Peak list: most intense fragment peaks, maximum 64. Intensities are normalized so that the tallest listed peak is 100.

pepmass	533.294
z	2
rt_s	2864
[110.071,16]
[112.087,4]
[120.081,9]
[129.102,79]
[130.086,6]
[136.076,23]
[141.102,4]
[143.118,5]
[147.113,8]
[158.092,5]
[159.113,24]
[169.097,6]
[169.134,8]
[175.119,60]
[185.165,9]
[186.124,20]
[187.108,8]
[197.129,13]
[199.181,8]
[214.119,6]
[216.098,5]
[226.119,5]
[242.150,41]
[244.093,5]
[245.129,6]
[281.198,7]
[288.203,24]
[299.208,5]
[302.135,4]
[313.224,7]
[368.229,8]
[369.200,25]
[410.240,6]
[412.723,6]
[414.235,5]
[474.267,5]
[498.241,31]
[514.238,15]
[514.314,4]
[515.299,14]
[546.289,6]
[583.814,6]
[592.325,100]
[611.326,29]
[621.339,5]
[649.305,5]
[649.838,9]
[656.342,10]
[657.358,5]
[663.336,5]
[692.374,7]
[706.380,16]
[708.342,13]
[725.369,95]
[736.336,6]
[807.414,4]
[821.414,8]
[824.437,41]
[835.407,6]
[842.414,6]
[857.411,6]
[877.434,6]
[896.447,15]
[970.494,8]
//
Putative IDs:
1. AGLVNLEGHR - 0.99
Intensity explained: 38%
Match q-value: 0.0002
Protein: Phosphoserine aminotransferase (serC, A0A857DEW4)
Protein positions: 318-327
Species: Dehalobacter restrictus
Peptide ends: one end was not made by the enzyme
Marked peaks:
* 725.37 = y6
* 175.12 = y1
* 824.44 = y7
* 242.15 = b3
* 498.24 = y4
* 611.33 = y5
* 369.20 = y3
* 110.07 = immonium H
* 708.34 = y6-NH3
* 412.72 = y7^2
* 158.09 = y1-NH3
* 807.41 = y7-NH3
* 112.09 = immonium R-NH3

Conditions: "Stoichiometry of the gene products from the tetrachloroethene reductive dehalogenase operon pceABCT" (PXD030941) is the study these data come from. In terms of species, the sample is from Dehalobacter restrictus. The protease here was trypsin. For these measurements the instrument was Orbitrap Exploris 480 and fragmentation was done by HCD.